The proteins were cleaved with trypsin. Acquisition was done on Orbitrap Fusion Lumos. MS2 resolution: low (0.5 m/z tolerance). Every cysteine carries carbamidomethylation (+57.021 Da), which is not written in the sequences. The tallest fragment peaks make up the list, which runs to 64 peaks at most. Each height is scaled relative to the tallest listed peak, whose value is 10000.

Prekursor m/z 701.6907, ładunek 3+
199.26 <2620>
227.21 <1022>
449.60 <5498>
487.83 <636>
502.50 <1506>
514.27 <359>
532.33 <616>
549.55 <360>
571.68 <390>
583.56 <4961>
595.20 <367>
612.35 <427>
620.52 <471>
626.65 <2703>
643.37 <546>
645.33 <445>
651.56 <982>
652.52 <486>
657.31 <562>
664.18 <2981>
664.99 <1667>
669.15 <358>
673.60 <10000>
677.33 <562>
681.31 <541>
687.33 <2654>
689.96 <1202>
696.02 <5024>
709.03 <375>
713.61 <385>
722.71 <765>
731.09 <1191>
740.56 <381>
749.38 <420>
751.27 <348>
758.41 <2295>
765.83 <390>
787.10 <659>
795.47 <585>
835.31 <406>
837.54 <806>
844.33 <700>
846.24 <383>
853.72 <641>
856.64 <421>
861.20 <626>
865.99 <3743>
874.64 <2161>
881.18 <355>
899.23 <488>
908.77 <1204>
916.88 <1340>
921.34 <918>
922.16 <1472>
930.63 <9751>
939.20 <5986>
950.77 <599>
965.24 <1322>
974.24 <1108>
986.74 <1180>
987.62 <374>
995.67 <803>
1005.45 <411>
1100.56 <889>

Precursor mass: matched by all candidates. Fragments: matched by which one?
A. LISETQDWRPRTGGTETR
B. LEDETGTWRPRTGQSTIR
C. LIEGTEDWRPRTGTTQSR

LIEGTEDWRPRTGTTQSR, option C.

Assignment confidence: 99%
Ions assigned: {"y(9)^2": 502.50, "y(11)^2": 673.60, "y(11)^3": 449.60, "y(12)^2": 731.09, "y(13)^2": 795.47, "y(15)^2": 874.64, "y(15)^3": 583.56, "y(16)^2": 939.20, "y(16)^3": 626.65, "y(17)^2": 995.67, "b(2)": 227.21, "b(5)": 514.27, "b(6)": 643.37, "b(7)": 758.41, "b(9)": 1100.56, "b(11)^2": 677.33, "b(16)^2": 921.34, "b(17)^2": 965.24, "a(2)": 199.26, "prec-H2O^3": 696.02}